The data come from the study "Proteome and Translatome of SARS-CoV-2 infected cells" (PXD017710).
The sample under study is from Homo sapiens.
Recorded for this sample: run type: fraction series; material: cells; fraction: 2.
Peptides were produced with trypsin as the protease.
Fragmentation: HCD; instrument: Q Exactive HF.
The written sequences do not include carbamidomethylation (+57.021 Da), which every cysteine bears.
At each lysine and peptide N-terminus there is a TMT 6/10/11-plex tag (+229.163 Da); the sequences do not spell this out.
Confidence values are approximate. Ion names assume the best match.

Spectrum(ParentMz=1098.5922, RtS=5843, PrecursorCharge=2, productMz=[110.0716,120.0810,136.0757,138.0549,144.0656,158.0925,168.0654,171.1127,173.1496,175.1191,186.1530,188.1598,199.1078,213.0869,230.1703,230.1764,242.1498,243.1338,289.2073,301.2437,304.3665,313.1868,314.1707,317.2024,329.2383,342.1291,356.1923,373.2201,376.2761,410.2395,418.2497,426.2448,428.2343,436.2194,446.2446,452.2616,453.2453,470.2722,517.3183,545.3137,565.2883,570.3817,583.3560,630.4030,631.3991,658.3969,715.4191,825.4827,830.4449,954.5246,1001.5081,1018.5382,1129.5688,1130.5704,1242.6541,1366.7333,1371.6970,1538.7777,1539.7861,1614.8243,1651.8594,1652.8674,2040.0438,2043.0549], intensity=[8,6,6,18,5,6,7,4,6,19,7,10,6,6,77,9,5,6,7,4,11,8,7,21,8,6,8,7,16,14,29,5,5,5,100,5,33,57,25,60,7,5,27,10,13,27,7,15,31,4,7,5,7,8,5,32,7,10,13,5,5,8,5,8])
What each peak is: {"446.2446": "b2", "230.1703": "tag ion", "545.3137": "b3", "470.2722": "y4", "453.2453": "y4-NH3", "1366.7333": "y12", "830.4449": "b6", "418.2497": "a2", "658.3969": "b4", "583.3560": "y5", "517.3183": "a3", "317.2024": "b1", "175.1191": "y1", "825.4827": "y7", "1539.7861": "y14 13C", "1538.7777": "y14", "630.4030": "a4", "1652.8674": "y15 13C", "1130.5704": "b9 13C", "356.1923": "y3-NH3", "289.2073": "a1", "1371.6970": "b11", "715.4191": "b5", "1001.5081": "b8", "1129.5688": "b9", "373.2201": "y3", "199.1078": "internal-PT", "243.1338": "internal-IE", "158.0925": "y1-NH3", "428.2343": "b2-H2O", "1242.6541": "b10", "452.2616": "y4-H2O", "242.1498": "internal-QI", "1651.8594": "y15", "954.5246": "y8", "171.1127": "internal-IG"}
Peptide candidates: {"SEVIGDGNQIEIEIPPTR": 0.99}
PTMs: only the fixed ones
Calculated mass: 2195.1637 Da
Matched intensity: 76%
Backbone bonds with an ion: 14 of 17
Source protein: Phenylalanine--tRNA ligase beta subunit (FARSB, Q9NSD9)
Precursor neutral mass: 2195.170 Da